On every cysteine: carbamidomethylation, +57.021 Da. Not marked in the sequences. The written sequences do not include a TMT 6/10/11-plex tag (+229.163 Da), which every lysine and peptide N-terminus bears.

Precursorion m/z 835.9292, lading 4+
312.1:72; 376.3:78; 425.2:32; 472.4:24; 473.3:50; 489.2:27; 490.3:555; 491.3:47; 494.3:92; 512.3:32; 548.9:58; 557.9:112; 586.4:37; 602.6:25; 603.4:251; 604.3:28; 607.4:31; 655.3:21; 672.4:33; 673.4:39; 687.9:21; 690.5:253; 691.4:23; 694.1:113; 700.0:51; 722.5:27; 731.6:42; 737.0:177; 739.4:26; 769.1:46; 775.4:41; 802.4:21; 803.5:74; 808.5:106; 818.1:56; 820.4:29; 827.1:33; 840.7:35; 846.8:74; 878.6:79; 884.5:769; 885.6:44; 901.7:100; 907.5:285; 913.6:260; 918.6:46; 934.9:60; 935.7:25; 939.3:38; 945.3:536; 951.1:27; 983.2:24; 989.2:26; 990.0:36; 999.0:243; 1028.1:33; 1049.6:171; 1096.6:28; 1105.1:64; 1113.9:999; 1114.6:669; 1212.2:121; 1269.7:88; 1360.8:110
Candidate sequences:
#1 GEPPEDSLSVDHFQTQTEPVDLSINK - 99%
Mods: only the fixed ones; Formula: C140[13C]8H232N34[15N]2O51; Calculated monoisotopic mass: 3339.6876 Da; Bonds covered: 13 of 25; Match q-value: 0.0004; Source protein: Krueppel-like factor 12 (KLF12, Q9Y4X4); Measured neutral mass: 3339.688 Da; Residues the ladder does not order: G1-E5, D6-F13, P19-V20
Marked peaks:
b18++	1113.9
b14++	884.5
y8	1114.6
y2	490.3
y4	690.5
y3	603.4
b16++	999.0
y11++	737.0
b17++	1049.6
b20++	1212.2
y8++	557.9
b23-H2O++	1360.8
b21++	1269.7
y1	376.3
y5	803.5
b15++	934.9
y2-NH3	473.3
y2 M+1	491.3
y6	918.6
y3-NH3	586.4
b16-H2O++	990.0
y4-H2O	672.4
b13++	820.4
y3 M+1	604.3
y8-H2O	1096.6
b5	739.4
y4 M+1	691.4

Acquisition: The sample is from Homo sapiens. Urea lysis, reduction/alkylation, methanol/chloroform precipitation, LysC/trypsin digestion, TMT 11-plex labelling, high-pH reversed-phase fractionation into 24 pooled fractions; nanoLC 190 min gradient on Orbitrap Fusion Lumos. Recorded for this sample: run type: fraction series; strain: Jurkat; material: cells; health: T-cell acute lymphoblastic leukemia cell line; time: 4 hours; tmt channels: vehicle (DMSO) x3, ALV1 1 µM, ALV2 1 µM; fraction: 3. Protease: trypsin. Mass spectrometer Orbitrap Fusion Lumos, fragmentation CID. MS2 resolution: low (0.5 m/z tolerance).